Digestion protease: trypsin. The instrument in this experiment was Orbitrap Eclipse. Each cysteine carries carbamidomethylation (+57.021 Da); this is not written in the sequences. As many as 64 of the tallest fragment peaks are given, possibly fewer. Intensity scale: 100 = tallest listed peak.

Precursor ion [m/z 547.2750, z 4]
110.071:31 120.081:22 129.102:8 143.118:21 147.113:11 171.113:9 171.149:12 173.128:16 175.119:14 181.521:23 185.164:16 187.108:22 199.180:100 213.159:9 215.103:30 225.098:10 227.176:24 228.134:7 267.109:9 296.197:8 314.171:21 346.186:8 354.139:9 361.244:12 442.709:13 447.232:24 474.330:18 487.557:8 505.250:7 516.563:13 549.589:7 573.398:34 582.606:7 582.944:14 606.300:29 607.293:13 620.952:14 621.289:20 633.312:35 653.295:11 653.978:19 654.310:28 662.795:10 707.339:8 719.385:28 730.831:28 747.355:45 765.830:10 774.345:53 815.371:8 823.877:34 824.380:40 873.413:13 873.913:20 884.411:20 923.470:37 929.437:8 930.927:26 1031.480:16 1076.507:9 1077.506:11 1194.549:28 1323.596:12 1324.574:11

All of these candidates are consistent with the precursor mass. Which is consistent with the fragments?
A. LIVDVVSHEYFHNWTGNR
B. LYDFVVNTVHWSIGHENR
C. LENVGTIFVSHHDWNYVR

Option A: LIVDVVSHEYFHNWTGNR. The number of matched b and y ions is 22 for A, 2 for B and 1 for C.

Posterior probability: 0.99
Peak identities: y1 175.119; y3 346.186; y4 447.232; y5 633.312; y6 747.355; y7 884.411; y7 2+ 442.709; y8 1031.480; y9 1194.549; y10 1323.596; y11 2+ 730.831; y11 3+ 487.557; y12 2+ 774.345; y12 3+ 516.563; y13 2+ 823.877; y13 3+ 549.589; y14 2+ 873.413; y14 3+ 582.606; y15 2+ 930.927; y15 3+ 620.952; y16 3+ 653.978; b2 227.176; y10-H2O 2+ 653.295; y12-NH3 2+ 765.830; y13-NH3 2+ 815.371; a2 199.180; internal-IV-CO 185.164; internal-VS 187.108; internal-IV 213.159; internal-VD 215.103; internal-SH 225.098; internal-HE 267.109; internal-VDV 314.171; internal-SHE 354.139; imm. H 110.071; imm. F 120.081; y14 3+ isotope 582.944; y15 3+ isotope 621.289; y16 3+ isotope 654.310; y13 2+ isotope 824.380; y14 2+ isotope 873.913